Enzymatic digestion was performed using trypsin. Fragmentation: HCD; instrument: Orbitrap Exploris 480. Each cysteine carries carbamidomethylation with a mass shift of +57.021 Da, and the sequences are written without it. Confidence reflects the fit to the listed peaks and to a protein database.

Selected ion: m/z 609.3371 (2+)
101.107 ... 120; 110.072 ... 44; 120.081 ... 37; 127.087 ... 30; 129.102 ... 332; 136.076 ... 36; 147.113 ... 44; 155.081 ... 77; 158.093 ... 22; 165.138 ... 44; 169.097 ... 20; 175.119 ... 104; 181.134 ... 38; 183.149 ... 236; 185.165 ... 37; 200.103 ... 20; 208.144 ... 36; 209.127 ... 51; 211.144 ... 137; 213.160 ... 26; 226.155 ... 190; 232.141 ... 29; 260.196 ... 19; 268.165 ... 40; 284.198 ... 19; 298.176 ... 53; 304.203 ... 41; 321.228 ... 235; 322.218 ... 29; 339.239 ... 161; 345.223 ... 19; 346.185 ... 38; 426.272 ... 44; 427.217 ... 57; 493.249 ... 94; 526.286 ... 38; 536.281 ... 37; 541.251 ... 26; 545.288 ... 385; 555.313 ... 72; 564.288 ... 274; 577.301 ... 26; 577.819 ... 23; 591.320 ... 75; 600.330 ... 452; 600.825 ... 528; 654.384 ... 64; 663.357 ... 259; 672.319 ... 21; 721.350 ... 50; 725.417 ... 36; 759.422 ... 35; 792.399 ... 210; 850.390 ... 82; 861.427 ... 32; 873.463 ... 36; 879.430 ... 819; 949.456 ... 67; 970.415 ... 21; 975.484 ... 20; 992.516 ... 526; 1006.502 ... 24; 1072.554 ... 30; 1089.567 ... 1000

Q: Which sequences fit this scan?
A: {"KPLSEVAFNGR": 0.99}

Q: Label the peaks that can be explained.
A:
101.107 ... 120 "a1+"; 110.072 ... 44 "?"; 120.081 ... 37 "imm F"; 127.087 ... 30 "?"; 129.102 ... 332 "?"; 136.076 ... 36 "?"; 147.113 ... 44 "?"; 155.081 ... 77 "?"; 158.093 ... 22 "y1-NH3+"; 165.138 ... 44 "?"; 169.097 ... 20 "?"; 175.119 ... 104 "y1+"; 181.134 ... 38 "?"; 183.149 ... 236 "internal-PL-CO"; 185.165 ... 37 "?"; 200.103 ... 20 "?"; 208.144 ... 36 "b2-H2O+"; 209.127 ... 51 "b2-NH3+"; 211.144 ... 137 "internal-PL"; 213.160 ... 26 "?"; 226.155 ... 190 "b2+"; 232.141 ... 29 "y2+"; 260.196 ... 19 "?"; 268.165 ... 40 "?"; 284.198 ... 19 "?"; 298.176 ... 53 "internal-PLS"; 304.203 ... 41 "?"; 321.228 ... 235 "b3-H2O+"; 322.218 ... 29 "?"; 339.239 ... 161 "b3+"; 345.223 ... 19 "?"; 346.185 ... 38 "y3+"; 426.272 ... 44 "b4+"; 427.217 ... 57 "internal-PLSE"; 493.249 ... 94 "y4+"; 526.286 ... 38 "internal-PLSEV"; 536.281 ... 37 "y10-H2O++"; 541.251 ... 26 "?"; 545.288 ... 385 "y10++"; 555.313 ... 72 "b5+"; 564.288 ... 274 "y5+"; 577.301 ... 26 "?"; 577.819 ... 23 "?"; 591.320 ... 75 "?"; 600.330 ... 452 "p-H2O++"; 600.825 ... 528 "p-NH3++"; 654.384 ... 64 "b6+"; 663.357 ... 259 "y6+"; 672.319 ... 21 "?"; 721.350 ... 50 "?"; 725.417 ... 36 "b7+"; 759.422 ... 35 "?"; 792.399 ... 210 "y7+"; 850.390 ... 82 "?"; 861.427 ... 32 "y8-H2O+"; 873.463 ... 36 "?"; 879.430 ... 819 "y8+"; 949.456 ... 67 "?"; 970.415 ... 21 "?"; 975.484 ... 20 "y9-NH3+"; 992.516 ... 526 "y9+"; 1006.502 ... 24 "?"; 1072.554 ... 30 "?"; 1089.567 ... 1000 "y10+"
Another precursor seems to contribute: GPIVEGSSDVTR [z=2] - 155.081 (b2+); 268.165 (b3+); 721.350 (y7+); 850.390 (y8+); 949.456 (y9+)